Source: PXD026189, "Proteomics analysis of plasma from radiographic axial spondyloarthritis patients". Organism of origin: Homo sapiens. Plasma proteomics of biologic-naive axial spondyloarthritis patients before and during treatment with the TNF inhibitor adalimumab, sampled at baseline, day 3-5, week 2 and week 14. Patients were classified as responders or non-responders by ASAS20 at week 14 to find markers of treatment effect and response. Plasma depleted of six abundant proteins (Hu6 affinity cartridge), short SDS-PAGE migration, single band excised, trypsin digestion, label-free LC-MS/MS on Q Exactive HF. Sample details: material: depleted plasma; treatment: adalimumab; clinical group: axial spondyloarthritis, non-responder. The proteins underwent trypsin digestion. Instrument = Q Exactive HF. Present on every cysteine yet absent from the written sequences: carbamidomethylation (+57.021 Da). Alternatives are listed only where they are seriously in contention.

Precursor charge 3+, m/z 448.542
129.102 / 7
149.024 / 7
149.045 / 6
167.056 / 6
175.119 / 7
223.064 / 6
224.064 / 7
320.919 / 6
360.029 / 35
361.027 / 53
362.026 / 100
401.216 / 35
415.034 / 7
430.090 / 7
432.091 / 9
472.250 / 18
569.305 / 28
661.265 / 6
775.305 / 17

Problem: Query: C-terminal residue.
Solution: Arginine (R).

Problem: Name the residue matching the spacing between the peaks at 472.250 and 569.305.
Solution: It works out to 97.055, which fits proline (P) (residue mass 97.053).

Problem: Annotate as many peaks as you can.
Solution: y1 +R = 175.119, y3 +PQ[Deamidated] = 401.216, y4 +A = 472.250, y5 +P = 569.305, b5 = 661.265, b6 +N = 775.305

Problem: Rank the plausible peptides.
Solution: TRECNNPAPQ[Deamidated]R
ID confidence: very high

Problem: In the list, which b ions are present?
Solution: b5 and b6.